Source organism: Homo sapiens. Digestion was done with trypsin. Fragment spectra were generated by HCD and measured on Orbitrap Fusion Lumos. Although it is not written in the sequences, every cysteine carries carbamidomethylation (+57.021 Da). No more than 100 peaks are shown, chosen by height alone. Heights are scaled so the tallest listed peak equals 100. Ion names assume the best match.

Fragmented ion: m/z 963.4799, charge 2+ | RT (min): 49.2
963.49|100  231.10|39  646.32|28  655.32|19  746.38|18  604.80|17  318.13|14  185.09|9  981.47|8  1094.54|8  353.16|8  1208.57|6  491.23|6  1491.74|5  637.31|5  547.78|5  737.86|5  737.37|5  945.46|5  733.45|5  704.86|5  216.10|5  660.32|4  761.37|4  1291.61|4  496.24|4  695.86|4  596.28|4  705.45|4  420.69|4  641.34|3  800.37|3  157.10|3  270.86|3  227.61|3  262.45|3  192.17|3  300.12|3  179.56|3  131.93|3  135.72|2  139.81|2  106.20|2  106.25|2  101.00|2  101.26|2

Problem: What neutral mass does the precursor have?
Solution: Take the m/z, subtract 1.00728, multiply what remains by 2, and you get 1924.945 Da.

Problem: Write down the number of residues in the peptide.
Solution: 18 residues in total.

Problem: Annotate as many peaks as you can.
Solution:
ion	m/z
y(2)	231.10
y(3)	318.13
b(2)	216.10
b(3)	353.16
b(6)	660.32
b(7)	761.37
b(9)	981.47
b(9)^2	491.23
b(10)	1094.54
b(10)^2	547.78
b(11)	1208.57
b(11)^2	604.80
b(12)^2	655.32
b(13)^2	704.86
y(3)-H2O	300.12
b(11)-NH3^2	596.28
b(12)-H2O	1291.61
b(12)-H2O^2	646.32
b(13)-H2O^2	695.86
b(14)-H2O	1491.74
b(14)-H2O^2	746.38
internal SP-CO	157.10
internal SP	185.09

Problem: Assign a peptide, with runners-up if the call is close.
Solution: TNHIGHTGYLNTVTVSPD - very high

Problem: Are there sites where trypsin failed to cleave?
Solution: Count: 0.